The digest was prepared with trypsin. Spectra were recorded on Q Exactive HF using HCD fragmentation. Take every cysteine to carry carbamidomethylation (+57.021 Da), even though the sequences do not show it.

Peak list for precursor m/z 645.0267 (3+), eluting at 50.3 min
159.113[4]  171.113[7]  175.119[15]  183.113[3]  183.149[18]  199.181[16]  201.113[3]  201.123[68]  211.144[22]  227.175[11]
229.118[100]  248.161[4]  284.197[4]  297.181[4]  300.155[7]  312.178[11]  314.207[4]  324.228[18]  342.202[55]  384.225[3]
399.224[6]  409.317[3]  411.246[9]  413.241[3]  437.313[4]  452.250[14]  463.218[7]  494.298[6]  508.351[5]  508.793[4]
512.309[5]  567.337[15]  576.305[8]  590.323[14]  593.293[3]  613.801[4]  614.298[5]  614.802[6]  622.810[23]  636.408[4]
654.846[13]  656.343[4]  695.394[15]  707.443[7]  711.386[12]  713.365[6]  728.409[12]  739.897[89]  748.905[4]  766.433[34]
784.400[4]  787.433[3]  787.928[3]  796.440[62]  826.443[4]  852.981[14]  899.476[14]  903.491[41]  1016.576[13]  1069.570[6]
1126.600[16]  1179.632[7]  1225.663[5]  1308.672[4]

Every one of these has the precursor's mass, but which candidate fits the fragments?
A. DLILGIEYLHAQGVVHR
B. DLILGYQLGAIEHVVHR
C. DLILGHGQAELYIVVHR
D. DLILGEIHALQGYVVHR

DLILGIEYLHAQGVVHR, option A. How many b and y ions match? 21 for A, 10 for B, 10 for C and 12 for D.

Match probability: 99%
Marked peaks: 175.119 y1 +R | 312.178 y2 +H | 411.246 y3 +V | 567.337 y5 +GV | 695.394 y6 +Q | 766.433 y7 +A | 903.491 y8 +H | 452.250 y8++ | 1016.576 y9 +L | 508.793 y9++ | 1179.632 y10 +Y | 590.323 y10++ | 1308.672 y11 +E | 654.846 y11++ | 711.386 y12++ +I | 739.897 y13++ +G | 796.440 y14++ +L | 852.981 y15++ +I | 229.118 b2 +DL | 342.202 b3 +I | 512.309 b5 +LG | 787.433 y14-H2O++ | 787.928 y14-NH3++ | 494.298 b5-H2O | 201.123 a2 | 314.207 a3 | 171.113 internal LG | 199.181 internal LI-CO | 227.175 internal LI | 284.197 internal ILG | 300.155 internal GIE | 384.225 internal QGVV | 413.241 internal LGIE | 463.218 internal GIEY